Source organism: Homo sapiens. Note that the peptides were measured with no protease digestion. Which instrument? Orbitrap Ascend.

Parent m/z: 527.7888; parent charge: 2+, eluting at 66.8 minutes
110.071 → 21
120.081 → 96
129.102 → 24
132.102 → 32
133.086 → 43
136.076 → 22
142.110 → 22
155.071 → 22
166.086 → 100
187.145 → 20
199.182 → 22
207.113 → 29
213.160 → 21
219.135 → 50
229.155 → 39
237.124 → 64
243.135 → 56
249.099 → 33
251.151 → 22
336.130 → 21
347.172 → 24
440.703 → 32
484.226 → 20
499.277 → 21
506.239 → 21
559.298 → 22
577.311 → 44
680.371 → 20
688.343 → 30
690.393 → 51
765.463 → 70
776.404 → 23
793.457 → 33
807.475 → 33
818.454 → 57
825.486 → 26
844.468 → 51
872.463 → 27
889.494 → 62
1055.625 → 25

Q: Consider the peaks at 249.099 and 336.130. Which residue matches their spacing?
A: The gap equals 87.031 and corresponds to serine (S), which has a residue mass of 87.032.

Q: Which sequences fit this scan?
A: (pyro)-QHSKIIQAF
ID confidence: 99%

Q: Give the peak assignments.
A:
110.071	Imm-H
120.081	Imm-F
166.086	y1
237.124	y2
249.099	b2
336.130	b3
347.172	y3-H2O
559.298	b5-H2O
577.311	b5
690.393	b6
818.454	b7
872.463	b8-NH3
889.494	b8

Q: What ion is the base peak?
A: Assignment for m/z 166.086: y1, i.e. the last residue (F), charge 1+.

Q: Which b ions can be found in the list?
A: b2, b3, b5, b6, b7 and b8.

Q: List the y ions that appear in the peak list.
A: y1 and y2.